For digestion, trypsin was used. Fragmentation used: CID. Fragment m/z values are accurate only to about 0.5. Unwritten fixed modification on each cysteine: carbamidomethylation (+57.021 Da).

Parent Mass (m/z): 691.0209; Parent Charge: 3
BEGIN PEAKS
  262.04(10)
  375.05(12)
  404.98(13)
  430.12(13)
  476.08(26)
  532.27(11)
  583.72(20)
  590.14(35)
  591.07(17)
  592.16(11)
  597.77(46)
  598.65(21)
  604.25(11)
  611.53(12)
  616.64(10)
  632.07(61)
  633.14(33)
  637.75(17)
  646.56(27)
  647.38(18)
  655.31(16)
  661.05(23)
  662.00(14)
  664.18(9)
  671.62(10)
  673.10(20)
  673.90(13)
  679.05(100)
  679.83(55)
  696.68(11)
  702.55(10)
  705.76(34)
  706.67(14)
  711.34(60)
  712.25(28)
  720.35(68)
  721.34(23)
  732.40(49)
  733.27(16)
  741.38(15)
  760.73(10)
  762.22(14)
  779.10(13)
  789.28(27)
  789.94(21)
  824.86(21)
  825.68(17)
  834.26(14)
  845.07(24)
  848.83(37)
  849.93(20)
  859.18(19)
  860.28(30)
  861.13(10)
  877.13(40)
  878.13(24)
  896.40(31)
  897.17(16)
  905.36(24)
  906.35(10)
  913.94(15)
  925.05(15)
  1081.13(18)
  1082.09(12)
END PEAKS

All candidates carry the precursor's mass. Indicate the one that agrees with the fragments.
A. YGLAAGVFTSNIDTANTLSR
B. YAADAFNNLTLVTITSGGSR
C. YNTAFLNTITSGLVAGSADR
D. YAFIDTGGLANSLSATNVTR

The answer is A, YGLAAGVFTSNIDTANTLSR. The counts of b and y ions that match are 14 for A, 5 for B, 4 for C and 9 for D.

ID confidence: very strong, 99%
Peak assignments: y2 262.04, y3 375.05, b4 404.98, y4 or b5 476.08, y5 590.14, y5 13C 591.07, b12²⁺ 597.77, b7 632.07, b7 13C 633.14, b13²⁺ 655.31, y6 661.05, b14²⁺ 705.76, y13²⁺ 720.35, b15-H2O²⁺ 732.40, b15²⁺ 741.38, y7 762.22, b8 779.10, b16-H2O²⁺ or y15-H2O²⁺ 789.28, b17²⁺ 848.83, y8-H2O 859.18, y8-NH3 or y17-H2O²⁺ 860.28, y8 877.13, y8 13C 878.13, b18-H2O²⁺ 896.40, b18²⁺ 905.36, b11 1081.13, b11 13C 1082.09